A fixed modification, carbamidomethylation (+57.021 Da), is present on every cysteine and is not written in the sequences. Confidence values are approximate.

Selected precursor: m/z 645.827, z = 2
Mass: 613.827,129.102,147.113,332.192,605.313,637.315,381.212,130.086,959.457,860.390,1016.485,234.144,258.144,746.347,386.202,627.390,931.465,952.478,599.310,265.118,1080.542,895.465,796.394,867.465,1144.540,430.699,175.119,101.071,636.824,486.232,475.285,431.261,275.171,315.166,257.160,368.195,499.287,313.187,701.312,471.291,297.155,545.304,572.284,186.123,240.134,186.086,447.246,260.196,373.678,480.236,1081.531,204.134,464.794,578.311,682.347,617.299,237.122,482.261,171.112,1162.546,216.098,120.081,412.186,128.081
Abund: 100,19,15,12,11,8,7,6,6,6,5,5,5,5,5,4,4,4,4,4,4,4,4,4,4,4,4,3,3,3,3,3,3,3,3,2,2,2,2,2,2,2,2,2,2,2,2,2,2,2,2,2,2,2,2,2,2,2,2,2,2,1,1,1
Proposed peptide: RAEELM[Oxidation]NVGQK
Posterior probability: 99%
Mods: oxidation on M6
Formula: C52H91N17O19S
Matched intensity: 72%
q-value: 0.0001
Measured neutral mass: 1289.639 Da
What each peak is:
- 147.113: y1
- 275.171: y2
- 332.192: y3
- 431.261: y4
- 545.304: y5
- 486.232: b4
- 599.310: b5
- 746.347: b6
- 373.678: b6++
- 860.390: b7
- 430.699: b7++
- 959.457: b8
- 480.236: b8++
- 1016.485: b9
- 1144.540: b10
- 129.102: y1-H2O
- 130.086: y1-NH3
- 257.160: y2-H2O
- 258.144: y2-NH3
- 315.166: y3-NH3
- 682.347: b6-CH4SO
- 796.394: b7-CH4SO
- 895.465: b8-CH4SO
- 952.478: b9-CH4SO
- 1080.542: b10-CH4SO
- 931.465: a8
- 613.827: precursor-CH4SO++
- 636.824: precursor-H2O++
- 637.315: precursor-NH3++
- 101.071: immonium Q

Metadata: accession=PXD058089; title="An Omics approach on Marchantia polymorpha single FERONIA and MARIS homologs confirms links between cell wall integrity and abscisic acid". The material is from Marchantia polymorpha. Recorded for this sample: run type: fraction series; material: thallus with rhizoids; pooled conditions: Tak-1, Tak-2, Mpfer-1, Mpmri-1; extract: strong cation exchange fractionation; fraction: SCX fraction 7. Protease for the digest: trypsin. These are HCD spectra acquired on Q Exactive Plus.